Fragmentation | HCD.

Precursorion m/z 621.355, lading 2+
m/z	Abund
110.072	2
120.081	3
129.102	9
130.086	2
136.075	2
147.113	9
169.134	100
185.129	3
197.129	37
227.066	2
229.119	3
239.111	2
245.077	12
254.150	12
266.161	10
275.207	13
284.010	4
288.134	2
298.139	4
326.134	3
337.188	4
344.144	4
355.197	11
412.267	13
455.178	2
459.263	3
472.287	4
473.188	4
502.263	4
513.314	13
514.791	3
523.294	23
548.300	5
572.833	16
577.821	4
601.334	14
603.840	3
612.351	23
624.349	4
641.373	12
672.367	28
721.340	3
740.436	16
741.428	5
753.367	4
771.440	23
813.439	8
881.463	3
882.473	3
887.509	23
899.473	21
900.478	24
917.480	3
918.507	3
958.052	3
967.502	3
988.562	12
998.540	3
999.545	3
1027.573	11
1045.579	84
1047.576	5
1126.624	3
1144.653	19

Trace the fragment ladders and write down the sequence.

The precursor at m/z 621.355 with charge 2+ has a neutral mass of 1240.695 Da.

The y ladder begins at 19.018 (water plus a proton) and is read from the C-terminus:
y1 147.113: +128.095 = K
y2 275.207: +128.094 = K
y3 412.267: +137.060 = H
y4 513.314: +101.047 = T
y5 641.373: +128.059 = Q
y6 740.436: +99.063 = V
y7 887.509: +147.073 = F
y8 988.562: +101.053 = T
y9 1045.579: +57.017 = G
y10 1144.653: +99.074 = V
Taking the last y ion from MH+ leaves 97.05 = P

b series | from N-terminus | start H+ (1.007):
b2 197.129: +196.122 = perhaps P + V (order unknown)
b3 254.150: +57.021 = G
b4 355.197: +101.047 = T
b5 502.263: +147.066 = F
b6 601.334: +99.071 = V
b ion 967.502: +366.168 = residues left unassigned
Spacing between the final b ion and MH+ minus water: 256.19 = perhaps K + K

Peptide matched to the spectrum: PVGTFVQTHKK, computed mass 1240.693 Da.

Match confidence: 0.99
Peak assignments: 110.072 -> immonium H, 120.081 -> immonium F, 129.102 -> y1-H2O, 130.086 -> y1-NH3, 147.113 -> y1, 169.134 -> a2, 197.129 -> b2, 254.150 -> b3, 266.161 -> int. HK, 275.207 -> y2, 337.188 -> b4-H2O, 355.197 -> b4, 412.267 -> y3, 502.263 -> b5, 513.314 -> y4, 523.294 -> y9^2, 548.300 -> b10^2, 572.833 -> y10^2, 601.334 -> b6, 612.351 -> p-H2O^2, 624.349 -> y5-NH3, 641.373 -> y5, 740.436 -> y6, 887.509 -> y7, 967.502 -> b9, 988.562 -> y8, 1027.573 -> y9-H2O, 1045.579 -> y9, 1144.653 -> y10